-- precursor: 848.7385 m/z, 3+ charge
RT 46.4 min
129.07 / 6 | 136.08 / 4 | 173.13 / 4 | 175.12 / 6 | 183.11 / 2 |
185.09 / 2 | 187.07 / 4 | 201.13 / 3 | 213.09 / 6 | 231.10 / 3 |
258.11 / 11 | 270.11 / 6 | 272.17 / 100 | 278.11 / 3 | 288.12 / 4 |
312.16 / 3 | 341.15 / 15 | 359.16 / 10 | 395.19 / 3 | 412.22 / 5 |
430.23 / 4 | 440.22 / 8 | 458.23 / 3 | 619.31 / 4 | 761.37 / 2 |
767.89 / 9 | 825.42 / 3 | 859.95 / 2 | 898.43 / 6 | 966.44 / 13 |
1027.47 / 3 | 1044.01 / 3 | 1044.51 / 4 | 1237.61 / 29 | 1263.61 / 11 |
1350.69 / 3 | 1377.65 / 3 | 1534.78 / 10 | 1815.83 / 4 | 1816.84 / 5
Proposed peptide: AGETVSSTYNPSLPLEHTLC(cam)DPR
ID confidence: 99%
Mods: carbamidomethylation on C20; Molecular formula: C108H170N30O39S; Error: -1.0 ppm; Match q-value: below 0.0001; Protein: ARF GTPase-activating protein GIT2 (LOC113504452, A0A7E5WQB4); Protein positions: 414-436; Protein's organism: Trichoplusia ni; Measured neutral mass: 2543.194 Da; Residues the ladder does not order: A1-G2, S6-N10, P11-S12, P14-L15, T18-D21
Fragment assignments: {"129.07": "b2", "136.08": "imm(Y)", "173.13": "internal TV-CO", "175.12": "y1", "183.11": "internal TV-H2O", "185.09": "internal PS", "187.07": "internal GE", "201.13": "internal TV", "213.09": "internal DP", "231.10": "internal ET", "258.11": "b3", "270.11": "internal GET-H2O", "272.17": "y2", "278.11": "internal YN", "288.12": "internal GET", "341.15": "b4-H2O", "359.16": "b4", "412.22": "internal NPSL", "430.23": "a5", "440.22": "b5-H2O", "458.23": "b5", "619.31": "y10^2", "761.37": "y6", "767.89": "y13^2", "898.43": "y7", "1027.47": "y8", "1044.01": "y18^2", "1044.51": "y18^2 13C", "1237.61": "y10", "1350.69": "y11", "1534.78": "y13"}

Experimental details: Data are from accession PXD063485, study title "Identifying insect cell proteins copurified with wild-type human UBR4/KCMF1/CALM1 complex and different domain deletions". Taxonomy: Trichoplusia ni. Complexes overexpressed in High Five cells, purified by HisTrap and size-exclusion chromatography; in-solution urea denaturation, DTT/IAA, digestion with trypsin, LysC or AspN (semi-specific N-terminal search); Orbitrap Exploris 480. Sample conditions: strain: High Five cells; material: purified recombinant human UBR4/KCMF1/CALM1 complex with copurified insect proteins; extract: HisTrap affinity and size-exclusion purification. Peptides were generated by digestion with trypsin. Peptides were fragmented with HCD and the spectra were recorded on Orbitrap Exploris 480.